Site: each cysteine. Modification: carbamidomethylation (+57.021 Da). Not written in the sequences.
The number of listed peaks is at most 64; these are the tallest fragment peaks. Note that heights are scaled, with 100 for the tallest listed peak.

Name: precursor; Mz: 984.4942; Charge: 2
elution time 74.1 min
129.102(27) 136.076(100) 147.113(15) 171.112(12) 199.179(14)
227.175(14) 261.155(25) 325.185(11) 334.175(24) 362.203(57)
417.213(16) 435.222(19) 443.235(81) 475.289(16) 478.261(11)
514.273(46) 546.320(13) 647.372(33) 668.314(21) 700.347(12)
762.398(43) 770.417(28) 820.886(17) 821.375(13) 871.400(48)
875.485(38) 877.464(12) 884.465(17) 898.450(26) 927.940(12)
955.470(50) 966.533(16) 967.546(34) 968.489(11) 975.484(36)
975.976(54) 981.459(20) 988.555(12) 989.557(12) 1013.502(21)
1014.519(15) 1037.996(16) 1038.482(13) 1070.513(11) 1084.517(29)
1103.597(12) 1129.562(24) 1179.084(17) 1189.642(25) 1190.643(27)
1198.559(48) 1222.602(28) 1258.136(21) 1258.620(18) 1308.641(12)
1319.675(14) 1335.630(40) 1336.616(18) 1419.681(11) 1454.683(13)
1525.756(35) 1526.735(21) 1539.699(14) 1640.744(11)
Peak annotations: 199.179 a_2, 227.175 b_2, 443.235 y_4, 514.273 y_5, 668.314 y_12 2+, 700.347 y_6, 770.417 b_7, 820.886 y_15 2+, 871.400 y_16 2+, 884.465 b_8, 898.450 y_8, 927.940 y_17 2+, 955.470 y_9, 975.484 precursor-H2O 2+, 975.976 precursor-NH3 2+, 1013.502 b_9, 1070.513 b_10, 1084.517 y_10, 1198.559 y_11, 1335.630 y_12, 1454.683 b_13, 1525.756 b_14, 1539.699 y_14, 1640.744 y_15
Suggested sequence: ILTTGFHNEGPTWAPNGR
Reliability: 0.99
Other contenders: n/a
Calculated monoisotopic mass: 1966.9650 Da | Precursor error: +4.5 ppm | Bonds covered: 12 of 17 | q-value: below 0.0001
Probably mixed in: LGYTASVNAHKGDTNTESNLIDTAITNK, 3+, precursor 983.49. Ions: 147.113 y_1, 171.112 b_2, 261.155 y_2, 334.175 b_3, 362.203 y_3, 435.222 b_4, 475.289 y_4, 546.320 y_5, 647.372 y_6, 762.398 y_7, 875.485 y_8, 1189.642 y_11

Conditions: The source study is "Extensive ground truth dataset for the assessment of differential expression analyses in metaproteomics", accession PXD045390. The peptides come from proteins digested with trypsin. MS instrument: Orbitrap Exploris 480 | fragmentation: HCD.